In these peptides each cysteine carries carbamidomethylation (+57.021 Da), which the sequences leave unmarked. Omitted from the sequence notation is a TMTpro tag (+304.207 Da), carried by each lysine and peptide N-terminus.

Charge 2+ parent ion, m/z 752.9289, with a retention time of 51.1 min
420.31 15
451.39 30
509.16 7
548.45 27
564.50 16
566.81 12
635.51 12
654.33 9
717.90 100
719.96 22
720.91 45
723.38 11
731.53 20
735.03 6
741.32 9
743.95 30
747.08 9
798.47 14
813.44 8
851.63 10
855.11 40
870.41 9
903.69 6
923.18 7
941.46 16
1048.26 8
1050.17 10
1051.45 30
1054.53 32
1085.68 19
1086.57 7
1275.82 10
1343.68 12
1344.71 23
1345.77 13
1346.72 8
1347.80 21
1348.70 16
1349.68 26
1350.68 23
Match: DYASEAIK
How sure: confident
Mods: only the fixed ones; Formula: C55[13C]14H111N11[15N]4O21; Monoisotopic mass: 1503.8430 Da; Explained intensity: 30%; Bond coverage: 6 of 7; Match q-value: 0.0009; Observed mass: 1503.843 Da
Ions assigned: 420.31 [b1] | 451.39 [y1] | 564.50 [y2] | 635.51 [y3] | 654.33 [b3] | 723.38 [b4-H2O] | 741.32 [b4] | 743.95 [precursor-H2O++] | 851.63 [y5] | 870.41 [b5] | 941.46 [b6] | 1054.53 [b7] | 1085.68 [y7] | 1086.57 [y7 isotope]

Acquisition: The sample is from Homo sapiens. Sample conditions: material: cultured cells; health: pancreatic ductal adenocarcinoma (KRAS mutant); extract: total peptides (global proteome); multiplexed conditions: SCH772984 1 uM vs vehicle (DMSO), 1 h and 24 h; fraction: 16. Protease for the digest: trypsin. Fragmentation: CID; instrument: Orbitrap Fusion Lumos. The fragment scans are low resolution (about ±0.5 m/z).